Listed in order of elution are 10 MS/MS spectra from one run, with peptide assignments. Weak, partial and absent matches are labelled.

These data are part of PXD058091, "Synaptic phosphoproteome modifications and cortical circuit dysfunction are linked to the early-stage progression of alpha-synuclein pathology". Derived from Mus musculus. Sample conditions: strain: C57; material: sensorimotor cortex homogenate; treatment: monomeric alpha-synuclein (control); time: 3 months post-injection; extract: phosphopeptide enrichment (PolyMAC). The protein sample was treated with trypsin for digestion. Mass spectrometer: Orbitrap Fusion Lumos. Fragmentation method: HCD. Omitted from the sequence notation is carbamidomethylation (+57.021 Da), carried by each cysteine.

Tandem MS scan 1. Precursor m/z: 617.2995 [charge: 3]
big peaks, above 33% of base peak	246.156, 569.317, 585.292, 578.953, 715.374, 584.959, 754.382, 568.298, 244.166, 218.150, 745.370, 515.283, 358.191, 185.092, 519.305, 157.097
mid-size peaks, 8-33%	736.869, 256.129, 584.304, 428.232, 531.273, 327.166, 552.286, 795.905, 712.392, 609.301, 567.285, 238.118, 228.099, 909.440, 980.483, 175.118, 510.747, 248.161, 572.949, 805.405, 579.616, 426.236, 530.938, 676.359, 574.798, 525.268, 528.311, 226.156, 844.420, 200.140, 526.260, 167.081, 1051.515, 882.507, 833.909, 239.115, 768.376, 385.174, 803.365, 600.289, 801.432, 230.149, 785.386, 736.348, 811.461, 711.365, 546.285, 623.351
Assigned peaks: y2 = 218.15; y5 = 515.28; b2 = 185.09; b3 = 256.13; b4 = 385.17; b6 = 584.30; y2-18 = 200.14; b2-18 = 167.08; b3-18 = 238.12; b7-18^2+ = 327.17; a2 = 157.10
Peptide: SPAEAKSPAEAKS[Phospho]PAEAK picked at isotope +1 (possible); or SPAEAKS[Phospho]PAEAKSPAEAK picked at isotope +1 (unlikely)

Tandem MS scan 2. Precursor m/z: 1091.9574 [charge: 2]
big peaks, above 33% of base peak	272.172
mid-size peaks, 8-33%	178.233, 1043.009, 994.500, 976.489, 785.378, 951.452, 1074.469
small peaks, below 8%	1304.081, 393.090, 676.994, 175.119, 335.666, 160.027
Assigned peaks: y1 = 175.12; y2 = 272.17; y7 = 785.38; y9-98 = 951.45
Peptide: MPTQSDEEKSPS[Phospho]PTAEDPR picked at isotope +1 (possible); or MPTQSDEEKS[Phospho]PSPTAEDPR picked at isotope +1 (unlikely)

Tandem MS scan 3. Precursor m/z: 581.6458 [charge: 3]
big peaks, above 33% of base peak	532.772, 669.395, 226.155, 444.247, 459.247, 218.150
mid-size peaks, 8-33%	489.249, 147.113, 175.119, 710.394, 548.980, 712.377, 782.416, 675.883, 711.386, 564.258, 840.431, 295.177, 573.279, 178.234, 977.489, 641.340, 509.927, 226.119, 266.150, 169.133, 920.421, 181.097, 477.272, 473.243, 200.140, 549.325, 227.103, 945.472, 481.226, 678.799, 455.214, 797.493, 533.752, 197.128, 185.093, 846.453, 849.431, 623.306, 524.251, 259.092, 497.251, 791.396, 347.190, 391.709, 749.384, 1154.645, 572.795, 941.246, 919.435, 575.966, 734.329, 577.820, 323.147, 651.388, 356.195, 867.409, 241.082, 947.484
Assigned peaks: y1 = 147.11; y2 = 218.15; y3 = 347.19; y4 = 444.25; y6 = 669.40; y7 = 797.49; y10 = 1154.65; y10^2+ = 577.82; y12^2+ = 675.88; b2 = 226.16; y2-18 = 200.14; y6-18 = 651.39; y13-98^2+ = 710.39; b3-98 = 295.18; b7-98 = 749.38; b11-18^2+ = 641.34; precursor-98^3+ = 548.98; precursor-17^3+ = 575.97; internal-PVEE = 455.21
Peptide: PKS[Phospho]PVEEVKPKPEAK (confident)
Explained intensity: 38% | Protein match: Neurofilament medium polypeptide (Nefm, P08553) | Position in protein: 608-622 | Cleavage: one end was not made by the enzyme | Stretches of unproven order: P1-K2, P4-V5, E6-V8, P10-K11

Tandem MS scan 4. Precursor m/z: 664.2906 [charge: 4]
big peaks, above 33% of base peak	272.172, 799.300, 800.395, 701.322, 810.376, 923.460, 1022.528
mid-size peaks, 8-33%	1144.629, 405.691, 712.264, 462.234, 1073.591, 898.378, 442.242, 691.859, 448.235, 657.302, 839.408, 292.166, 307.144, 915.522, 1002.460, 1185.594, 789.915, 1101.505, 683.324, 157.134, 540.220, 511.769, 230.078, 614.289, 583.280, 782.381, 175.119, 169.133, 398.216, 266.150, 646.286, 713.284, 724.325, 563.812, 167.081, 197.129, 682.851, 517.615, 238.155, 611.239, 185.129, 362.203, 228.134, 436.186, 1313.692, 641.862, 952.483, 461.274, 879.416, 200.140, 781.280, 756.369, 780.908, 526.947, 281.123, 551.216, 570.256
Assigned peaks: y1 = 175.12; y2 = 272.17; y4 = 540.22; y6 = 712.26; y7 = 799.30; b2 = 200.14; b8 = 810.38; b8^2+ = 405.69; b9 = 923.46; b9^2+ = 462.23; b10 = 1022.53; b10^2+ = 511.77; y4-98 = 442.24; y6-98 = 614.29; y7-98 = 701.32; y8-98 = 800.40; a8 = 782.38; internal-PV-28 = 169.13; internal-PV = 197.13
Peptide: AKTDHGAEIVY[Phospho]KS[Phospho]PVVSGDTS[Phospho]PR (likely); or AKTDHGAEIVY[Phospho]KS[Phospho]PVVSGDT[Phospho]SPR (unlikely)
Protein match: Microtubule-associated protein tau (Mapt, P10637) | Position in protein: 676-698

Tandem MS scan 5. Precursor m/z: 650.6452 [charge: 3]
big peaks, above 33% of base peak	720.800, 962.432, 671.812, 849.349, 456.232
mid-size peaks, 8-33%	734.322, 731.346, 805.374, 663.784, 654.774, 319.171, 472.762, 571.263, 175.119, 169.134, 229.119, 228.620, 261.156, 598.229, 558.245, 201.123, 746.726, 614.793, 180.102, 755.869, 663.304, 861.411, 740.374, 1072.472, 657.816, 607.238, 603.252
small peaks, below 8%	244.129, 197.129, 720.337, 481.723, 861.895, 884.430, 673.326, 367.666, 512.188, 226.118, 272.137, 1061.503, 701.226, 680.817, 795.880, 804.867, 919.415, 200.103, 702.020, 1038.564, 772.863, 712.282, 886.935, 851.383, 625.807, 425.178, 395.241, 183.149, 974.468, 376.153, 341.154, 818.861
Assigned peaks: y1 = 175.12; y3 = 319.17; y5^2+ = 272.14; y7 = 731.35; y10 = 962.43; y10^2+ = 481.72; y13^2+ = 671.81; y13-17^2+ = 663.30
Peptide: SPERHHRSSSGSTHSGSR picked at isotope +1 (possible); or LDLM[Oxidation]DEGTDARDVLENK (unlikely)

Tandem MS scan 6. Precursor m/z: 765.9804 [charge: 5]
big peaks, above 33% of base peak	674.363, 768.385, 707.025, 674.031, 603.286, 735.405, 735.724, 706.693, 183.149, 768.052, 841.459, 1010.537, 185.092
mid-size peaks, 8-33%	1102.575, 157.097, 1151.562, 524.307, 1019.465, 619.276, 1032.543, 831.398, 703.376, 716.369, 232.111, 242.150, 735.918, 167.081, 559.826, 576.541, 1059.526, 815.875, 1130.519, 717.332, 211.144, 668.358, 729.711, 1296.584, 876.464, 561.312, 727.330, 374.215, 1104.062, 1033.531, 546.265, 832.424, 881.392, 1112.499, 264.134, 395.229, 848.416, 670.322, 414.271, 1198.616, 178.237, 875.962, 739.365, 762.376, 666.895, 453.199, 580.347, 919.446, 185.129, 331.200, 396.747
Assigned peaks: y7^2+ = 396.75; y10^2+ = 524.31; y11^2+ = 559.83; y20^2+ = 1059.53; y20^3+ = 706.69; y22^2+ = 1151.56; y22^3+ = 768.05; b2 = 185.13; b4 = 414.27; b10 = 1130.52; y17-98^2+ = 875.96; y20-98^2+ = 1010.54; y22-98^2+ = 1102.58; b6-98 = 580.35; b10-98 = 1032.54; b10-18 = 1112.50; b12-18 = 1296.58; precursor-18^5+ = 762.38; internal-PSPL = 395.23; internal-PPEE = 453.20; y20^3+ M+1 = 707.03; y22^3+ M+1 = 768.39; y17-98^2+ M+1 = 876.46
Peptide: IAKTPS[Phospho]PPEEPSPLPSPTASPN[Deamidated]HT[Phospho]LAPASPAPVRPR (probable)
Explained intensity: 37% | Stretches of unproven order: I1-A2, K3-T4, P5-E10, P11-L14, P15-S16, P17-L25, P27-S29, P30-R36

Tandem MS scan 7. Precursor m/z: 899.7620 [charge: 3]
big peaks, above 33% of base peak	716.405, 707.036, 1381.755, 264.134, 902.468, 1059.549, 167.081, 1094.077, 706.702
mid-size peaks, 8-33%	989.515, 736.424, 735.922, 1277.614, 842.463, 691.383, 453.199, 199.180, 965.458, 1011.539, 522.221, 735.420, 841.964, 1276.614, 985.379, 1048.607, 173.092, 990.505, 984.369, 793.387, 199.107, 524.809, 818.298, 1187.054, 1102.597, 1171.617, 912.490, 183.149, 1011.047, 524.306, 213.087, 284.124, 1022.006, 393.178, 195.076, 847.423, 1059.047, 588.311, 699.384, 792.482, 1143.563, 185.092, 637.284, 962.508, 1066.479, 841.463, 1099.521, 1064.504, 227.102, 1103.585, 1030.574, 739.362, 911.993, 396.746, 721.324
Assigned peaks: y6 = 793.39; y9 = 1066.48; y11 = 1276.61; a2 = 199.18; y11 M+1 = 1277.61
Peptide: LINSELGS[Phospho]PSRADPLSADYQPETR picked at isotope +1 (unlikely); or LINS[Phospho]ELGSPSRADPLSADYQPETR picked at isotope +1 (unlikely); or LINSELGSPS[Phospho]RADPLSADYQPETR picked at isotope +1 (unlikely)

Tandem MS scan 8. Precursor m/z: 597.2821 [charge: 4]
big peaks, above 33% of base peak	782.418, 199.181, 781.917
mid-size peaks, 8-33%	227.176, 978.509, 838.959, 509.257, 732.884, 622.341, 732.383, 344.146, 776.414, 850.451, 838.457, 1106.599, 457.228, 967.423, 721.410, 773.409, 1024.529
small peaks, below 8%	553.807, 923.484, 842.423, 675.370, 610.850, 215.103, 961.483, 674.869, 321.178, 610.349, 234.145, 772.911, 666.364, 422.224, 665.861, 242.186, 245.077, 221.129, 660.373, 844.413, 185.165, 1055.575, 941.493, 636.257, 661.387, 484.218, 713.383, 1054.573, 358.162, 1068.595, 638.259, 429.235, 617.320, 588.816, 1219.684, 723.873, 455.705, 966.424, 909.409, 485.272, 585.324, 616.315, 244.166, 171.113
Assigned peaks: -
Peptide: no reliable match

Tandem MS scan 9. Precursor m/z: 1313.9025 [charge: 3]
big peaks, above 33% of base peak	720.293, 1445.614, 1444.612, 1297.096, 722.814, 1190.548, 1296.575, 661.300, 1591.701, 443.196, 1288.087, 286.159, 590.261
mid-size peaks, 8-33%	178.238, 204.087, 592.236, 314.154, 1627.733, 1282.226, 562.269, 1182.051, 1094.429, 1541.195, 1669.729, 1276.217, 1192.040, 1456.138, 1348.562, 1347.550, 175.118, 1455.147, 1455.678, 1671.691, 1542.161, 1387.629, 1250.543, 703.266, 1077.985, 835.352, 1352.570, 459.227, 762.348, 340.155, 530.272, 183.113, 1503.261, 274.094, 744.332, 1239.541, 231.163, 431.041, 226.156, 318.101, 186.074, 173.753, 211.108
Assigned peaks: y1 = 175.12; y4 = 592.24; y5 = 720.29; y8 = 1094.43; y11 = 1347.55; y12 = 1444.61; y12^2+ = 722.81; y14 = 1669.73; y22^2+ = 1190.55; y24^2+ = 1296.58; y5-17 = 703.27; y22-17^2+ = 1182.05; b3-18 = 314.15; b4-18 = 443.20; b5-18 = 590.26; b6-18 = 661.30; b7-98 = 762.35; b12-98 = 1250.54; b24-18^2+ = 1239.54; b25-18^2+ = 1288.09; internal-PK = 226.16; y11 M+1 = 1348.56; y12 M+1 = 1445.61
Peptide: MSLEFAT[Phospho]GDSTQPN[Deamidated]GGLSHTGTPKPPGVQMDQPCCR (possible); or MS[Phospho]LEFATGDSTQPNGGLSHTGTPKPPGVQMDQPCCR picked at isotope +1 (unlikely)
Protein match: Endophilin-A1 (Sh3gl2, Q62420) | Position in protein: 261-296

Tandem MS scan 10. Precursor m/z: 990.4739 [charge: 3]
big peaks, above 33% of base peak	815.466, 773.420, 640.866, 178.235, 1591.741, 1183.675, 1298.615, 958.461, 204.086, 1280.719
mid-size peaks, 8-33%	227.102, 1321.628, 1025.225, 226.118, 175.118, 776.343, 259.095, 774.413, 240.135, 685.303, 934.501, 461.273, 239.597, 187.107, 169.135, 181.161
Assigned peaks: y4 = 461.27; y8 = 815.47; y12 = 1183.68; y13 = 1280.72; y13^2+ = 640.87; b7 = 776.34
Peptide: DQGFRGDGGSTTGLSAT[Phospho]PPASLPGSLTNVK picked at isotope +1 (unlikely); or DQGFRGDGGSTTGLS[Phospho]ATPPASLPGSLTNVK picked at isotope +1 (unlikely); or DQGFRGDGGS[Phospho]TTGLSATPPASLPGSLTNVK picked at isotope +1 (unlikely); or DQGFRGDGGSTT[Phospho]GLSATPPASLPGSLTNVK picked at isotope +1 (unlikely)